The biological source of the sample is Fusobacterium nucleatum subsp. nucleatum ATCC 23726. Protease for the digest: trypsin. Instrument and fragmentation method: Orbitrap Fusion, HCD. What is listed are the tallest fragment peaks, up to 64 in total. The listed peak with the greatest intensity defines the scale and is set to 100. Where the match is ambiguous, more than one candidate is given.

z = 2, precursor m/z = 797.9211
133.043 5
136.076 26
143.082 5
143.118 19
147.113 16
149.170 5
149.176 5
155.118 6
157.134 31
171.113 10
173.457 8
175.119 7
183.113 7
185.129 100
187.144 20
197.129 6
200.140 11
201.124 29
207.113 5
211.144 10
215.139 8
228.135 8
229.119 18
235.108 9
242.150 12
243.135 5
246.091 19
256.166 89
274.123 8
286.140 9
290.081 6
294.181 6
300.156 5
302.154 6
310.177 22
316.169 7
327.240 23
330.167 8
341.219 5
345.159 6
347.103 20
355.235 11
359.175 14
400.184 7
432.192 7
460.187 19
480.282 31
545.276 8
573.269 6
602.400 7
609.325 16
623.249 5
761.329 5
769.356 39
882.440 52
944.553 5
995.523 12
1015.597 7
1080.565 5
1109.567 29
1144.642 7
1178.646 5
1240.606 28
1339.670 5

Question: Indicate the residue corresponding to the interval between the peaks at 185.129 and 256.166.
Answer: The peaks are 71.037 apart, matching alanine (A) with residue mass 71.037.

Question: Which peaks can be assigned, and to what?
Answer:
y1	147.113
y2	310.177
y4	480.282
y5	609.325
y6	769.356
y7	882.440
y8	995.523
y9	1109.567
y10	1240.606
y11	1339.670
b2	185.129
b3	256.166
b4	355.235
a2	157.134
a4	327.240
internal AA	143.082
internal AV-CO	143.118
internal AV	171.113
internal NI-CO	200.140
internal NI	228.135
internal AAV	242.150
internal MN	246.091
internal LC(cam)	274.123
internal C(cam)E	290.081
internal EGL	300.156
internal AVM	302.154
internal NIL	341.219
internal VMN	345.159
internal C(cam)EG	347.103
internal MNI	359.175
internal LC(cam)EG	460.187
immonium C(cam)	133.043
immonium Y	136.076

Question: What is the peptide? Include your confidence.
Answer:
#1 LAAVMNILC(cam)EGLYK 0.99

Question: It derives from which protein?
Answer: Methionine--tRNA ligase (metG, Q8RE57), residues 442 to 455.

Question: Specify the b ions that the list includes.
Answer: b2, b3 and b4.

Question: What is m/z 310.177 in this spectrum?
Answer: The ion y2 gives the peak at m/z 310.177; it corresponds to the last 2 residues (YK), charge 1+.